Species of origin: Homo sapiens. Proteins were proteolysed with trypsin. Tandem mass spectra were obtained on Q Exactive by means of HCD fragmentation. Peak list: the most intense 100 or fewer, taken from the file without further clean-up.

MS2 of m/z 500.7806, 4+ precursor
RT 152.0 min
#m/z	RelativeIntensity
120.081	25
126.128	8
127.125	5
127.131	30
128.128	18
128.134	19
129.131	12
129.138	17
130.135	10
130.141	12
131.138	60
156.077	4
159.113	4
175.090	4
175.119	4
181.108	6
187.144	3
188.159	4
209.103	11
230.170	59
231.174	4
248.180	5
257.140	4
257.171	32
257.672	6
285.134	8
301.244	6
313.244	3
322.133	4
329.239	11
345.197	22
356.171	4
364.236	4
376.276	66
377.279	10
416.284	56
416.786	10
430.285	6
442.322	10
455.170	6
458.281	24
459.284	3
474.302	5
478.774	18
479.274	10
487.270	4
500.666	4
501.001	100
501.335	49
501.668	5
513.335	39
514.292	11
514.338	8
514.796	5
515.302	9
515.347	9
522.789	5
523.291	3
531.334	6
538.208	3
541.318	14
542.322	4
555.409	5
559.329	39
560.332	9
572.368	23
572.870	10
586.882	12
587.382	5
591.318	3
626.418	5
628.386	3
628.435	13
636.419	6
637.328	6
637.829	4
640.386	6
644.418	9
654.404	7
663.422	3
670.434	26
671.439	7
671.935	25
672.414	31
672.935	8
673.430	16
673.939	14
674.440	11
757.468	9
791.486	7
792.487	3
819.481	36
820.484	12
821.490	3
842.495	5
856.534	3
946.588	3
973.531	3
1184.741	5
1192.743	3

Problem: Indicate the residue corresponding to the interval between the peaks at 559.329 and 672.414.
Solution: gap=113.085; residue=leucine or isoleucine (L/I); residue mass=113.084

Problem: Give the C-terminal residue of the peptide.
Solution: Lysine, symbol K.

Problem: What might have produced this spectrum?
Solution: (tmt)-DITLFHAMDTLHK(tmt) (0.99)

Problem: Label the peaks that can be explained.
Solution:
imm F	120.081
tag reporter	126.128
tag reporter	127.125
tag reporter	127.131
tag reporter	128.128
tag reporter	128.134
tag reporter	129.131
tag reporter	129.138
tag reporter	130.135
tag reporter	130.141
tag reporter	131.138
int. HA-CO	181.108
int. HA	209.103
whole tag	230.170
whole tag isotope	231.174
int. FH-CO	257.140
y(2)++	257.171
y(2)++ isotope	257.672
int. FH	285.134
b(1)	345.197
int. FHA	356.171
y(4)++	364.236
y(1)	376.276
y(1) isotope	377.279
a(2)	430.285
int. HAMD	455.170
b(2)	458.281
b(2) isotope	459.284
b(6)++	478.774
b(6)++ isotope	479.274
y(6)++	487.270
y(2)	513.335
b(7)++	514.292
y(2) isotope	514.338
b(7)++ isotope	514.796
y(7)++	522.789
y(7)++ isotope	523.291
a(3)	531.334
b(3)-H2O	541.318
b(3)-H2O isotope	542.322
b(3)	559.329
b(3) isotope	560.332
y(8)++	591.318
y(3)	626.418
b(9)++	637.328
b(9)++ isotope	637.829
a(4)	644.418
b(4)-H2O	654.404
b(4)	672.414
a(5)	791.486
a(5) isotope	792.487
b(5)	819.481
b(5) isotope	820.484
b(5) 2nd isotope	821.490
y(5)	842.495
y(6)	973.531
Probably mixed in: (tmt)-VLIDSVLRK(tmt) [z=3] - b(2) 442.322, b(3) 555.409, b(4) 670.434, b(5) 757.468, b(6) 856.534, y(6) 946.588